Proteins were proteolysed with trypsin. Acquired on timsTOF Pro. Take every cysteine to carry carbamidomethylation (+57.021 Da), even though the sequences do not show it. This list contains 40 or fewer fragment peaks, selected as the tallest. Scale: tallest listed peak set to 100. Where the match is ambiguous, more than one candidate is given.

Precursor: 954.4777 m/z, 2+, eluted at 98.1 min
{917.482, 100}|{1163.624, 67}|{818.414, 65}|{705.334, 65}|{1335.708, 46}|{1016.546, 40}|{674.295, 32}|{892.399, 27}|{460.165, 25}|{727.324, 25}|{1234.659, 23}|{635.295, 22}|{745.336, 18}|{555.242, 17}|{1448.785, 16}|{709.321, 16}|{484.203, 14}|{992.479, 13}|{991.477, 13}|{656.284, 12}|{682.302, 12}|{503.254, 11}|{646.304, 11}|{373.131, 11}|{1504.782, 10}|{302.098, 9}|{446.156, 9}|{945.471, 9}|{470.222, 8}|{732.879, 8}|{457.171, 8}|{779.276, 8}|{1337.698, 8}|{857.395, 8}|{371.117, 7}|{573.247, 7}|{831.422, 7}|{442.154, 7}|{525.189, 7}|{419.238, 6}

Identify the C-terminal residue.
The residue is arginine (R).

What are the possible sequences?
DADASLTAFVVIAMQEAR
Certainty: secure

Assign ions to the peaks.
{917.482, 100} y8|{1163.624, 67} y10|{818.414, 65} y7|{705.334, 65} y6|{1335.708, 46} y12|{1016.546, 40} y9|{674.295, 32} b7|{892.399, 27} b9|{460.165, 25} b5|{727.324, 25} b8-H2O|{1234.659, 23} y11|{635.295, 22} none|{745.336, 18} b8|{555.242, 17} b6-H2O|{1448.785, 16} y13|{709.321, 16} none|{484.203, 14} none|{992.479, 13} b10 iso1|{991.477, 13} b10|{656.284, 12} b7-H2O|{682.302, 12} none|{503.254, 11} y4|{646.304, 11} a7|{373.131, 11} b4|{1504.782, 10} none|{302.098, 9} b3|{446.156, 9} none|{945.471, 9} prec-H2O^2|{470.222, 8} none|{732.879, 8} none|{457.171, 8} none|{779.276, 8} none|{1337.698, 8} none|{857.395, 8} none|{371.117, 7} none|{573.247, 7} b6|{831.422, 7} none|{442.154, 7} b5-H2O|{525.189, 7} none|{419.238, 6} none

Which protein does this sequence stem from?
Complement C3 (LOC113049641, A0A6P6K6U1, Carassius auratus), residues 1121 to 1138 (not unique: other genes encoding it, 17).